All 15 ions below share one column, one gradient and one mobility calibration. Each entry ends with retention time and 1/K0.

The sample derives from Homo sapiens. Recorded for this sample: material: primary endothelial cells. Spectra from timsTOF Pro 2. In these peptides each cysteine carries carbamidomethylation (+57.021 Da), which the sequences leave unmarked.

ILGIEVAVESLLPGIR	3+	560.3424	63.5	0.895
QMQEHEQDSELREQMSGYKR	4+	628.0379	11.9	0.861
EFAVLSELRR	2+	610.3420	34.1	0.955
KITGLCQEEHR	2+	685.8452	7.8	0.974
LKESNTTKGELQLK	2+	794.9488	10.1	1.075
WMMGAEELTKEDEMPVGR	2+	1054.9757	38.6	1.258
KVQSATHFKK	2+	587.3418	4.5	0.891
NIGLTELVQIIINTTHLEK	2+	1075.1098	64.1	1.365
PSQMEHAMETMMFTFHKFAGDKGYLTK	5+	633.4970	55.2	0.892
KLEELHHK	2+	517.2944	5.6	0.866
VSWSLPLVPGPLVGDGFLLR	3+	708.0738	63.7	1.047
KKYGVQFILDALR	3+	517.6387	45.9	0.766
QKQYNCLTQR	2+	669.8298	7.9	0.963
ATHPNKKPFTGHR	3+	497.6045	2.6	0.786
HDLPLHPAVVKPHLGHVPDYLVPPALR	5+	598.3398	44.2	0.989